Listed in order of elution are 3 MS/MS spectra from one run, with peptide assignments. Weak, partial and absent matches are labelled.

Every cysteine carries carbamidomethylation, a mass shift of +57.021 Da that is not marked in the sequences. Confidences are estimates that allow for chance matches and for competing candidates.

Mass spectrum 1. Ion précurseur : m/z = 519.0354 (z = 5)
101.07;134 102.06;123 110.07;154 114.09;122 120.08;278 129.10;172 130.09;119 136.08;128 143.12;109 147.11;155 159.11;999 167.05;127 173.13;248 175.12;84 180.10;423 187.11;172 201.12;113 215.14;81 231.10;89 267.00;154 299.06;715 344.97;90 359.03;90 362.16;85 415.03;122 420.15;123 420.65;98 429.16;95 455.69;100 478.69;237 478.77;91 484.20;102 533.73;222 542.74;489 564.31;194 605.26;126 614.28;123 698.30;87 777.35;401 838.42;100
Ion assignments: 147.11 y1 +K; 564.31 y5; 542.74 y10(2+); 187.11 b2 +SV; 484.20 b8(2+); 605.26 b10(2+) +LE; 129.10 y1-H2O; 130.09 y1-NH3; 533.73 y10-H2O(2+); 159.11 a2; 101.07 immonium Q; 102.06 immonium E; 110.07 immonium H; 120.08 immonium F
Proposed peptides: {"SVEM(ox)HHETLEQGLPGDNVGFNVK and a calcium ion in place of two protons (+37.947 Da), position not fixed by the fragments": 0.40, "something else": 0.60}

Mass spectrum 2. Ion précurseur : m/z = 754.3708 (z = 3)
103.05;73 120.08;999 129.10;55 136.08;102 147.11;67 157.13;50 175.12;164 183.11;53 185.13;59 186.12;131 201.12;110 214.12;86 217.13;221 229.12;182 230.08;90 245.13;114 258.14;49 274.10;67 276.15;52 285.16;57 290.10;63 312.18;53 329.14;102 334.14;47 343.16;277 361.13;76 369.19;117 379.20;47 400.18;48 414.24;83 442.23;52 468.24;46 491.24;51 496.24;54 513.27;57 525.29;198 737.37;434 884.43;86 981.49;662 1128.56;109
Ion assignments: 175.12 y1 +R; 312.18 y2 +H; 525.29 y4 +NV; 737.37 y6 +PD; 369.19 y6(2+); 884.43 y7 +F; 981.49 y8 +P; 491.24 y8(2+); 1128.56 y9 +F; 229.12 b2 +LN(deam); 343.16 b3 +N; 442.23 b4 +V; 513.27 b5 +A; 496.24 b5-NH3; 201.12 a2; 157.13 internal AL-CO; 185.13 internal AL; 186.12 internal NV-CO; 214.12 internal NV; 217.13 internal FP-CO; 230.08 internal N(deam)N; 245.13 internal FP; 274.10 internal SDA; 285.16 internal NVA; 290.10 internal SSD; 329.14 internal N(deam)NV; 334.14 internal DAF; 361.13 internal SSDA; 400.18 internal N(deam)NVA; 120.08 immonium F
Proposed peptides: {"LN(deam)NVALSSDAFFPFPDNVHR": 0.95}
Modified residues: deamidation on N2; Molecular formula: C103H149N27O31; Calculated mass: 2260.0913 Da; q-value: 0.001; Order not shown by the fragments: L1-N2, L6-F11, P15-D16, N17-V18

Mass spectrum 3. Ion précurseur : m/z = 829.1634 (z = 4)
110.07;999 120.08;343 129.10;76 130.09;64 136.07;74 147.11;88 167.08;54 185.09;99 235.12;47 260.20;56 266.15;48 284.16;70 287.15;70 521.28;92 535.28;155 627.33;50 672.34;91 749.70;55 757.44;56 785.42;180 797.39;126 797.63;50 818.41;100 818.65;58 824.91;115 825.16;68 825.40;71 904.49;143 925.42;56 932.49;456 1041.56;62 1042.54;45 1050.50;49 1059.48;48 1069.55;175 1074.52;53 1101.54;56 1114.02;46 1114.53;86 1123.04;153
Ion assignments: 147.11 y1 +K; 260.20 y2 +L; 1074.52 y20(2+); 1123.04 y21(2+) +P; 672.34 b6; 785.42 b7 +L; 932.49 b8 +F; 1069.55 b9 +H; 535.28 b9(2+); 627.33 b11(2+) +PS; 129.10 y1-H2O; 130.09 y1-NH3; 1114.02 y21-H2O(2+); 287.15 b2-NH3; 1114.53 b21-H2O(2+); 904.49 a8; 1041.56 a9; 824.91 precursor-NH3(4+); 167.08 internal PS-H2O; 185.09 internal PS; 235.12 internal HP; 266.15 internal PSV-H2O; 284.16 internal PSV; 110.07 immonium H; 120.08 immonium F; 136.07 immonium Y; 825.16 precursor-NH3(4+) M+1
Proposed peptides: {"FRAPEALFHPSVLGLESAGIDETTYNSILK, carrying a calcium ion in place of two protons (+37.947 Da) at an undetermined site": 0.40, "something else": 0.60}

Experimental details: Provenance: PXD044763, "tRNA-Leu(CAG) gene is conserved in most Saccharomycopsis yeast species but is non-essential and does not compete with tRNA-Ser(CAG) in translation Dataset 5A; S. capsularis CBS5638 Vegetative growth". The sample was prepared from Saccharomycopsis capsularis. Protease: trypsin. Mass spectrometer Q Exactive, fragmentation HCD.